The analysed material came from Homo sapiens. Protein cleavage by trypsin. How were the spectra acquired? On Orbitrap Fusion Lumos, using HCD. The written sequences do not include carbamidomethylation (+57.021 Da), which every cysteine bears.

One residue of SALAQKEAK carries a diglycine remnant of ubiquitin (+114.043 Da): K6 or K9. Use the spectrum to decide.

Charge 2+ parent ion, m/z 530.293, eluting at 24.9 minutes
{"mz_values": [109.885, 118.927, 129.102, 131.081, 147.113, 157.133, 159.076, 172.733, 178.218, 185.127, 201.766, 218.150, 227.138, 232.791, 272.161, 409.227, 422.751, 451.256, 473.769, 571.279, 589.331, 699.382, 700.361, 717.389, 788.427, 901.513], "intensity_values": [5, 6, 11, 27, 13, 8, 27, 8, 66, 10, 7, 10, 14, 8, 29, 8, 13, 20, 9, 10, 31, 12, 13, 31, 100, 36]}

The modification must be on K6, not on K9, to fit y1 at 147.113 and y2 at 218.150. site: K6 | peptide: SALAQK[+114.0429]EAK.

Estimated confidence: 99%
Annotated peaks: {"y6": 788.427, "y7": 901.513, "y4": 589.331, "y5": 717.389, "b3": 272.161, "a2": 131.081, "b2": 159.076, "y7 2+": 451.256, "y5-NH3": 700.361, "y1": 147.113, "y5-H2O": 699.382, "y1-H2O": 129.102, "y2": 218.150, "int AL": 185.127, "int AQK[+114.0429]E": 571.279, "int AL-CO": 157.133}